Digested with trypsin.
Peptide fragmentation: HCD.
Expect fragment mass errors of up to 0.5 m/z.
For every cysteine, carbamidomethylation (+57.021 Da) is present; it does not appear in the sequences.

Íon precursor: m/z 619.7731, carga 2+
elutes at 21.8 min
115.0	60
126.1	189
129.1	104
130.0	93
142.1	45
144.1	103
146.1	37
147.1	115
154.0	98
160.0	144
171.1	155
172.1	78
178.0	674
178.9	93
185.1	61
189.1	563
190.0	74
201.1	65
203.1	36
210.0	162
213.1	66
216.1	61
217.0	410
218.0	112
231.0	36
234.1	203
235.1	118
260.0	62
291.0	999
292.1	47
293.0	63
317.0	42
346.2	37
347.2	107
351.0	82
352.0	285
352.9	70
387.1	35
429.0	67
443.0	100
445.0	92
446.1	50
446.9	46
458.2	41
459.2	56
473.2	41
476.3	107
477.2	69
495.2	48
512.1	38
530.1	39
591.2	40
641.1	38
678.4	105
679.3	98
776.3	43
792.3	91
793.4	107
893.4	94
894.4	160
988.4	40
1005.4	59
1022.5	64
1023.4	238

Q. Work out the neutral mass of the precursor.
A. In daltons, 1237.532, from (m/z − 1.00728) × 2.

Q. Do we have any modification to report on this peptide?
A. No reportable modification.

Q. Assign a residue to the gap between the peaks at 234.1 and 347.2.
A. Between the peaks lies a gap of 113.1, matching leucine or isoleucine (L/I), for which the residue mass is 113.1.

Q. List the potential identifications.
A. SEETNSDELSK [99%]

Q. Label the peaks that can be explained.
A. 189.1 is a2 | 217.0 is b2 | 234.1 is y2 | 147.1 is y1 | 347.2 is y3 | 476.3 is y4 | 678.4 is y6 | 129.1 is y1-H2O | 893.4 is y8 | 792.3 is y7 | 1022.5 is y9 | 216.1 is y2-H2O | 459.2 is y4-NH3 | 591.2 is y5 | 988.4 is b9-NH3 | 346.2 is b3

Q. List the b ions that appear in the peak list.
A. b2 and b3.